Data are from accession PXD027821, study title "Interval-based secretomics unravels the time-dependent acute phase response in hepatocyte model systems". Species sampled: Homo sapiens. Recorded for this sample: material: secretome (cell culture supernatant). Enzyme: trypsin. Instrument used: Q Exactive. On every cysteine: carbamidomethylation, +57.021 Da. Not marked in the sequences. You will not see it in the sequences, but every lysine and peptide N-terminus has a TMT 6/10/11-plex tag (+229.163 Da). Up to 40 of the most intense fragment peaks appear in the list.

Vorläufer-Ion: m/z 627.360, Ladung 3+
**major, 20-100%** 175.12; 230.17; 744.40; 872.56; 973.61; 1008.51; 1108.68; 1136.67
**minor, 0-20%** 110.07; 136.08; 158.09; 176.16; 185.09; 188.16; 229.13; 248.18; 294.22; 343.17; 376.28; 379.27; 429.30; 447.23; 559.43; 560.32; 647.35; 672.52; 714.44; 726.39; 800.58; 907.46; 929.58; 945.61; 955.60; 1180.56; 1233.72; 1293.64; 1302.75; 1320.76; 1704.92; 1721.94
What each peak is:
136.08 → imm(Y)
158.09 → y1-NH3
175.12 → y1
185.09 → internal PS
229.13 → y2-NH3
230.17 → whole tag
294.22 → b1++
343.17 → y3-NH3
379.27 → b3++
447.23 → y4
559.43 → a1
560.32 → y5
647.35 → y6
672.52 → a2
726.39 → y7-H2O
744.40 → y7
872.56 → b4
907.46 → y8
945.61 → a5
955.60 → b5-H2O
973.61 → b5
1008.51 → y9
1108.68 → a6
1136.67 → b6
1180.56 → y11
1233.72 → b7
1293.64 → y12
1302.75 → b8-H2O
1320.76 → b8
Putative peptide: KLGDTYPSISNAR - 99%
Explained intensity: 85%
Bonds covered: 10 of 12
Protein's organism: Homo sapiens
Order not fixed by the main ion series: S10-A12